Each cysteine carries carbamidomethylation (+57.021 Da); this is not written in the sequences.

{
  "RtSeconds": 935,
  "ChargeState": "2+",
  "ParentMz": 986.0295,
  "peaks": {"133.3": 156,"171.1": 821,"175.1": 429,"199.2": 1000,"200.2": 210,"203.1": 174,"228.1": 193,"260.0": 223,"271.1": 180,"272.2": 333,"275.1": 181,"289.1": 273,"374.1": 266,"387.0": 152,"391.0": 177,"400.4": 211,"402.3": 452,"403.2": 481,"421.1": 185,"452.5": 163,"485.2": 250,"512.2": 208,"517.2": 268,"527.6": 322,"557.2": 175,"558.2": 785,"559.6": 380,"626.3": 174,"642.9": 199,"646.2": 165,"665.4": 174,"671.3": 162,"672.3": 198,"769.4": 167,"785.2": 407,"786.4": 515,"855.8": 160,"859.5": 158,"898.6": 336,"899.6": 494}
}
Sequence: VVMAGNCLEVLNLGVLNR (0.99)
Mods: only the fixed ones | Precursor error: +0.2 ppm | Cleavages seen: 9 of 17 | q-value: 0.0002 | Measured neutral mass: 1970.044 Da | Residues the ladder does not order: M3-A4, G5-V10, G14-V15
Peak labels: b2 (199.2) | a2 (171.1) | y5 (558.2) | y14(2+) (786.4) | y3 (402.3) | y1 (175.1) | y7 (785.2) | y8 (898.6) | y2 (289.1) | y2-H2O (271.1) | y6 (671.3)

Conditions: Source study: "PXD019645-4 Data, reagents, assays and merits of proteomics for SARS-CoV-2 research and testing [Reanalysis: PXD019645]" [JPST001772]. The enzyme used for digestion was trypsin. The measurements were made on Orbitrap Fusion Lumos. Fragment masses are of low resolution, good to about 0.5 m/z.